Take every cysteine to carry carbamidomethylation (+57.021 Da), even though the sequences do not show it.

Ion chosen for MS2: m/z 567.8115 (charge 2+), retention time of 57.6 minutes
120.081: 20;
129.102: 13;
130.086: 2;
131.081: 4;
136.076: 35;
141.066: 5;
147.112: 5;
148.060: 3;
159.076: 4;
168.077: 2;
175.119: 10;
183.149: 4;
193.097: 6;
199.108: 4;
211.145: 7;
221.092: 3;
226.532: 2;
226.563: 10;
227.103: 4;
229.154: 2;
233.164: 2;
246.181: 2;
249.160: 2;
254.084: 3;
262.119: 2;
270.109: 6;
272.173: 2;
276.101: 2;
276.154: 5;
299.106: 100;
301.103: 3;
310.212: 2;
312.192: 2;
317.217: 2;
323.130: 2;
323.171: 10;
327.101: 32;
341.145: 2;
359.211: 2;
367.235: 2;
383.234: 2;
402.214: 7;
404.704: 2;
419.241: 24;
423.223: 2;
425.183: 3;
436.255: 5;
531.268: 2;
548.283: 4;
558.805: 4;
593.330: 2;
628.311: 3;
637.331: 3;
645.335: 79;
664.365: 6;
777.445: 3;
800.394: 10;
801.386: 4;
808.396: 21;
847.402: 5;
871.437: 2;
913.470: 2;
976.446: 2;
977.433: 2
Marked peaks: y1 (147.112); y2 (246.181); y3 (317.217); y5 (593.330); y6 (664.365); y7 (777.445); y1-H2O (129.102); y1-NH3 (130.086); y2-NH3 (229.154); b2-H2O (168.077); b3-NH3 (270.109); b4-NH3 (341.145); b8-H2O (800.394); b8-NH3 (801.386); b9-H2O (871.437); precursor-H2O(2+) (558.805); immonium F (120.081)
Ranking:
#1 QGTALAEFAVK (very likely)
Modified residues: none
Chemical formula: C51H83N13O16
Monoisotopic mass: 1133.6081 Da
Neutral mass: 1133.608 Da

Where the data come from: This one is from Fervidobacterium changbaicum. Recorded for this sample: strain: CBS-1; genome: CP026721. Digestion: trypsin. These spectra were measured on Orbitrap Exploris 480.